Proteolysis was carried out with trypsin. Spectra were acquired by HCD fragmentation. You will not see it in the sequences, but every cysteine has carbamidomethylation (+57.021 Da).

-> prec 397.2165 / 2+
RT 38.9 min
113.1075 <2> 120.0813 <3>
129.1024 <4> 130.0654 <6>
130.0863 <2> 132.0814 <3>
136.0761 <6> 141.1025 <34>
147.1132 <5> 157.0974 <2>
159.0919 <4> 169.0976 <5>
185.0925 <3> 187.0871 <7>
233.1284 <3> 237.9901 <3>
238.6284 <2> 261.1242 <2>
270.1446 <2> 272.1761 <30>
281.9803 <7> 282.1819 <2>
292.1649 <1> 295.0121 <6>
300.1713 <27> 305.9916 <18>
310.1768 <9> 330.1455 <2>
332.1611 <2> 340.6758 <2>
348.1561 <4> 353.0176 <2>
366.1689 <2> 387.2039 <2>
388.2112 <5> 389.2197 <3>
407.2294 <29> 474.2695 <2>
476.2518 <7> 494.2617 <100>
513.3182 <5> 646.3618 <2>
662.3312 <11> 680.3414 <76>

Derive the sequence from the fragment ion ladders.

Precursor: m/z 397.2165; charge: 2+; neutral mass: 792.418 Da.

y series, reading in from the C-terminus, initial value water plus a proton (19.018):
y1 147.1132: +128.0954 = K
y2 310.1768: +163.0636 = Y
y3 407.2294: +97.0526 = P
y4 494.2617: +87.0323 = S
y5 680.3414: +186.0797 = W
From the final y ion to the full peptide (MH+): 113.08 = L/I

The b ions, taken from the N-terminus, build up from a proton (1.007):
b2 300.1713: +299.1640 = a gap that could be L/I + W
b3 387.2039: +87.0326 = S
Subtracting water and the last b ion from MH+: 388.21 = a stretch of undetermined residues

The match is IWSPYK (calculated mass 792.417 Da). The ladders do not distinguish L from I.

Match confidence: confident
Fragment ions: y(4) (494.2617) | y(5) (680.3414) | a(2) (272.1761) | y(3) (407.2294) | b(2) (300.1713) | y(5)-18 (662.3312) | y(2) (310.1768) | y(4)-18 (476.2518) | imm(Y) (136.0761) | y(1) (147.1132) | precursor-18(2+) (388.2112) | SPY internal (348.1561) | y(1)-18 (129.1024) | imm(W) (159.0919) | SP internal (185.0925) | y(3)-18 (389.2197) | PY-28 internal (233.1284) | y(5)(2+) (340.6758) | SP-28 internal (157.0974) | PY internal (261.1242) | y(1)-17 (130.0863) | y(4)-18(2+) (238.6284) | y(5)-17(2+) (332.1611) | b(3) (387.2039) | SPY-18 internal (330.1455) | y(2)-18 (292.1649)